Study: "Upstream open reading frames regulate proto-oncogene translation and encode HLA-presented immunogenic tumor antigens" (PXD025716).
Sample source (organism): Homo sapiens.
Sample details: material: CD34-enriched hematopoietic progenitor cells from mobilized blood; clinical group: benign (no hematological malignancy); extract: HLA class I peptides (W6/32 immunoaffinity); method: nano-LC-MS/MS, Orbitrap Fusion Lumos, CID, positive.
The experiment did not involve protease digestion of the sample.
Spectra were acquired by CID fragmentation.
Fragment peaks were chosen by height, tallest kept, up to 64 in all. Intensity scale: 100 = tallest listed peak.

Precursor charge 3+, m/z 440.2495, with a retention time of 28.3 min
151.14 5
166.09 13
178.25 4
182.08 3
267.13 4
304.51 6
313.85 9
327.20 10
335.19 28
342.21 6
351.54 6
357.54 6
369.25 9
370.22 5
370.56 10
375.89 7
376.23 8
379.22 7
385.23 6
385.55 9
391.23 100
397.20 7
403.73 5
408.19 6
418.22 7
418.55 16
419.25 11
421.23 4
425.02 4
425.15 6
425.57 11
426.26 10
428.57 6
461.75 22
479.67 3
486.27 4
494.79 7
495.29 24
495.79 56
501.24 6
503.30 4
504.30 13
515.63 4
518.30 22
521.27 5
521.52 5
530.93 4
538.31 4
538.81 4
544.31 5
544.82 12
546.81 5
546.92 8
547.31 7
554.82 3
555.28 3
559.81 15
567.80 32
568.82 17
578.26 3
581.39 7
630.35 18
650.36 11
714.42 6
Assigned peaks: 166.09 y(1) +F; 267.13 y(2) +T; 650.36 y(5) +RNL; 335.19 b(5)++; 461.75 b(7)-NH3++; 518.30 b(8)-NH3++; 568.82 b(9)-NH3++
Plausible peptides:
#1 RRQLDRNLTF [90%]
Theoretical neutral mass: 1317.7266 Da; Precursor error: +0.1 ppm; Intensity explained: 17%; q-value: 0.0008; From protein: NADPH oxidase 2 (CYBB, P04839); Position in protein: 91-100; Precursor neutral mass: 1317.727 Da